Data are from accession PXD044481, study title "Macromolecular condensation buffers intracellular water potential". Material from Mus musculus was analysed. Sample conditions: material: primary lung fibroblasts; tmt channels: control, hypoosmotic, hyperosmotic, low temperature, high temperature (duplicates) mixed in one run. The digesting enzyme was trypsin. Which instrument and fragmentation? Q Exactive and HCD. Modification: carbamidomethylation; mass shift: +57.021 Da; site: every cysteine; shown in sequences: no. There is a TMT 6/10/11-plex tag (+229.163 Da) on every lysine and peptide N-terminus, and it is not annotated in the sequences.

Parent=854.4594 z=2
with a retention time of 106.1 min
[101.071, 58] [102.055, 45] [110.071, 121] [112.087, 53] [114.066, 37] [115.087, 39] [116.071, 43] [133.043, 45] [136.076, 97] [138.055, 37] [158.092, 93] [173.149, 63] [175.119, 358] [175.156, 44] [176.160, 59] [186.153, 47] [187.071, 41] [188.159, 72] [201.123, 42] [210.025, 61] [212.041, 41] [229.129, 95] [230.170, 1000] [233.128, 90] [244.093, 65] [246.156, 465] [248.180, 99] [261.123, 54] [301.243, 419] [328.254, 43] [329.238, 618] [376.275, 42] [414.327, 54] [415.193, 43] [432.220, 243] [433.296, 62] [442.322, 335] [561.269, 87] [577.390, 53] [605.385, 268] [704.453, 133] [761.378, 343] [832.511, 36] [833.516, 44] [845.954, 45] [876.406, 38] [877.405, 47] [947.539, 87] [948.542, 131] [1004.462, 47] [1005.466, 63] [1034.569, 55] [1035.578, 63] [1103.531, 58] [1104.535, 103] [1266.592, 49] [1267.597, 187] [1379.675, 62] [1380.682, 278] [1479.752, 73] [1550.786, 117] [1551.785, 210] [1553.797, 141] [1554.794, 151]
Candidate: VLYVQDSLEGEAR, 99%
Modified residues: only the fixed ones; Formula: C72[13C]4H123N18[15N]O25; Explained intensity: 66%; Cleavages seen: 10 of 12; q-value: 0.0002; Measured neutral mass: 1706.904 Da; Order taken from the database: L8-E9, G10-E11
Annotation:
[101.071, 58][Q immonium] [102.055, 45][E immonium] [110.071, 121][?] [112.087, 53][R-NH3 immonium] [114.066, 37][?] [115.087, 39][?] [116.071, 43][?] [133.043, 45][?] [136.076, 97][Y immonium] [138.055, 37][?] [158.092, 93][y1-NH3+] [173.149, 63][?] [175.119, 358][y1+] [175.156, 44][?] [176.160, 59][?] [186.153, 47][?] [187.071, 41][int. EG] [188.159, 72][?] [201.123, 42][int. SL] [210.025, 61][?] [212.041, 41][?] [229.129, 95][y2-NH3+] [230.170, 1000][intact tag] [233.128, 90][?] [244.093, 65][int. QD] [246.156, 465][y2+] [248.180, 99][?] [261.123, 54][?] [301.243, 419][a1+] [328.254, 43][?] [329.238, 618][b1+] [376.275, 42][?] [414.327, 54][a2+] [415.193, 43][y4-NH3+] [432.220, 243][y4+] [433.296, 62][?] [442.322, 335][b2+] [561.269, 87][?] [577.390, 53][a3+] [605.385, 268][b3+] [704.453, 133][b4+] [761.378, 343][y7+] [832.511, 36][b5+] [833.516, 44][?] [845.954, 45][?] [876.406, 38][y8+] [877.405, 47][?] [947.539, 87][b6+] [948.542, 131][?] [1004.462, 47][y9+] [1005.466, 63][?] [1034.569, 55][b7+] [1035.578, 63][b7+ 13C] [1103.531, 58][y10+] [1104.535, 103][?] [1266.592, 49][y11+] [1267.597, 187][?] [1379.675, 62][y12+] [1380.682, 278][?] [1479.752, 73][?] [1550.786, 117][?] [1551.785, 210][?] [1553.797, 141][?] [1554.794, 151][?]